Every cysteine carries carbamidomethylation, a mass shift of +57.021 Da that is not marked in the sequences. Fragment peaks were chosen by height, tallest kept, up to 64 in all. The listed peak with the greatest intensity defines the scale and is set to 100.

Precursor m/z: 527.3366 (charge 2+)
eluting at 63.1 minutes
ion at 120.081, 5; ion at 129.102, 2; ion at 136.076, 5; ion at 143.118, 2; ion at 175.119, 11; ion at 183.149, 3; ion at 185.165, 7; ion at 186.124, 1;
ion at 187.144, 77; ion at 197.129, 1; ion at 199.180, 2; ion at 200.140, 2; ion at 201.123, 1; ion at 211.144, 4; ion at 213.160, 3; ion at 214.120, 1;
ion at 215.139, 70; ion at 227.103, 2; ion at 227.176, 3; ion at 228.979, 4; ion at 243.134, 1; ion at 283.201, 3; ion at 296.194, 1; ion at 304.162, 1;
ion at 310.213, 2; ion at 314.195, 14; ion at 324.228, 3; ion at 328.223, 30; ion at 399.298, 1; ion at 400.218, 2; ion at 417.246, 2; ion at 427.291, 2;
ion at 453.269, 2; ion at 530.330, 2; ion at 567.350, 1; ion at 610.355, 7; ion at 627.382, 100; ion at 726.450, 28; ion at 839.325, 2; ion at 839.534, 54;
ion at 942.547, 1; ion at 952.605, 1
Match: TLLVPLLER, 0.99
PTMs: none | Error: -0.7 ppm | Explained intensity: 92% | Observed mass: 1052.659 Da | Residues the ladder does not order: T1-L2
Peak labels:
y1: 175.119
int PL-CO: 183.149
int LV-CO: 185.165
a2: 187.144
b2-H2O: 197.129
int LL-CO: 199.180
int PL: 211.144
int LV: 213.160
b2: 215.139
int LL: 227.176
int LE: 243.134
y2: 304.162
b3-H2O: 310.213
y5²⁺: 314.195
int PLL: 324.228
b3: 328.223
a4: 399.298
y3-NH3: 400.218
y3: 417.246
b4: 427.291
int PLLE: 453.269
y4: 530.330
y5-NH3: 610.355
y5: 627.382
y6: 726.450
y7: 839.534

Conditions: Experimental condition: organism: Metallosphaera javensis and Candidatus Micrarchaeota ARM-1; material: whole cells; treatment: co-culture with symbiont ARM-1. The proteins were cleaved with trypsin. Instrument = Orbitrap Exploris 480; fragmentation = HCD.